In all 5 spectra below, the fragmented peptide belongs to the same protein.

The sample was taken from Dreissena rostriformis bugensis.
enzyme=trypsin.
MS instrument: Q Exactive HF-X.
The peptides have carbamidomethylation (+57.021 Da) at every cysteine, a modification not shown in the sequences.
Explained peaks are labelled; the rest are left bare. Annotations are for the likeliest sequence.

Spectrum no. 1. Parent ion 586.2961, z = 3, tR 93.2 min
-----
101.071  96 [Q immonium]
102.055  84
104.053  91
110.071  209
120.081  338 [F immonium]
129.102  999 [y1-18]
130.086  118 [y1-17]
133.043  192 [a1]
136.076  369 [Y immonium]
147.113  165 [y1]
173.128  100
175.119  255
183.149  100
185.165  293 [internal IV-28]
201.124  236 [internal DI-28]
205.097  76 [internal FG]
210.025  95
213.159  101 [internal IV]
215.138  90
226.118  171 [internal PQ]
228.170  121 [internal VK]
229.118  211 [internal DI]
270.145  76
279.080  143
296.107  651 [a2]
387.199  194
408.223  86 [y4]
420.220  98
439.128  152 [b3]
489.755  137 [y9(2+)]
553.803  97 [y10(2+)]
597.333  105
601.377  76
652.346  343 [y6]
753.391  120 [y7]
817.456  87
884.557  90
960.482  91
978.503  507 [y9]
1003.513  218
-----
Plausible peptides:
1. CYDIVKPQTPFGGFK (prob. 99%)

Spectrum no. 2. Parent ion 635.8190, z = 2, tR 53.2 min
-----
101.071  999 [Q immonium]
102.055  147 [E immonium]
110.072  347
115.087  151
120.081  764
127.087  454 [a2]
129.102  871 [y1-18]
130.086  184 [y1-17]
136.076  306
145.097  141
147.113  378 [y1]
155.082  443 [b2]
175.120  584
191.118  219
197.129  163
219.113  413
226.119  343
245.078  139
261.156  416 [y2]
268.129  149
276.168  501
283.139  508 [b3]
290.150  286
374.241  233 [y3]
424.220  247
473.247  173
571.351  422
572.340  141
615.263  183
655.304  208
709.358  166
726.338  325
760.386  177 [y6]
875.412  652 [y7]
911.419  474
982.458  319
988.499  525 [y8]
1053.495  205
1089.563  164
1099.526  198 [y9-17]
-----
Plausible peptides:
1. GPQIDEEQLNK (prob. 99%)

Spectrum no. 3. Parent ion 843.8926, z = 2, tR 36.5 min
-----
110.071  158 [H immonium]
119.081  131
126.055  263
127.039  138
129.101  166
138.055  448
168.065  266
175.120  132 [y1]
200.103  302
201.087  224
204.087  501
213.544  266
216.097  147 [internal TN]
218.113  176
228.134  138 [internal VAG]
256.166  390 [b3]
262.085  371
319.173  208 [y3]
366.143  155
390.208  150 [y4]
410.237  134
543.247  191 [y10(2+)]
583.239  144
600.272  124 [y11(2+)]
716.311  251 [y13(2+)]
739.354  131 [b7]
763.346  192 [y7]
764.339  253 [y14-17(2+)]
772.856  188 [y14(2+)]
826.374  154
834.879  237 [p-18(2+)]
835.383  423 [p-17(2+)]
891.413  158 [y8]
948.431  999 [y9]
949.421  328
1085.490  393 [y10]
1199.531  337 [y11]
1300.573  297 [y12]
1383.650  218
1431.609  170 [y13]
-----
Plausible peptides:
1. AAIMTNHGQNCVAGSR (prob. 99%)

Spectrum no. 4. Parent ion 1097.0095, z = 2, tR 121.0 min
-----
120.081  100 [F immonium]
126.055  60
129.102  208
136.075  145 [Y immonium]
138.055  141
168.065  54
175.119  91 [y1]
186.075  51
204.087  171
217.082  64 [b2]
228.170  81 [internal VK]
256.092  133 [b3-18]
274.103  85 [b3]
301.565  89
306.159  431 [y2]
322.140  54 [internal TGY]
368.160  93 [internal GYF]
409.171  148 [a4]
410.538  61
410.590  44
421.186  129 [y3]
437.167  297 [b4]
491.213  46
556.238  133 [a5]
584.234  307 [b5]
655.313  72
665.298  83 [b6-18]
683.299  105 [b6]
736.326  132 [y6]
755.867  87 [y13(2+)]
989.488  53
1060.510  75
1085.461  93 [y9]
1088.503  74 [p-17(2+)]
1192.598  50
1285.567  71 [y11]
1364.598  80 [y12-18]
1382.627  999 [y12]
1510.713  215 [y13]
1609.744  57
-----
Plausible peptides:
1. DTGYFVKPTVFSDVTDDMR (prob. 99%)

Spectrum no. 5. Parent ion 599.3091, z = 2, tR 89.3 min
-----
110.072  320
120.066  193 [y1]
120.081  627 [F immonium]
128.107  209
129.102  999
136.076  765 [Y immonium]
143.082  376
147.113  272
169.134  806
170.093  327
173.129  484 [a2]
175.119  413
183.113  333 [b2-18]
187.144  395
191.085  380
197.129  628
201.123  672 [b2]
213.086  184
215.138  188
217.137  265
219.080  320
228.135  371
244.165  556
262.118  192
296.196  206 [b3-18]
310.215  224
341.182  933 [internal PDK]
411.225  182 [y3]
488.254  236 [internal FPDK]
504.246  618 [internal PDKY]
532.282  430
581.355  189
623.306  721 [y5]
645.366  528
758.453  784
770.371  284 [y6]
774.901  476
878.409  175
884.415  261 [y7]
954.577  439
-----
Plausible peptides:
1. VTINFPDKYT (prob. 99%)

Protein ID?
Omega-crystallin (DPMN_137936, A0A9D4G6D6, Dreissena polymorpha).

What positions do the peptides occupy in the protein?
AAIMTNHGQNCVAGSR (284-299), GPQIDEEQLNK (334-344), DTGYFVKPTVFSDVTDDMR (368-386), CYDIVKPQTPFGGFK (447-461), VTINFPDKYT (483-492).

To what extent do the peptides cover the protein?
That is 71 of 492 residues, so 14%.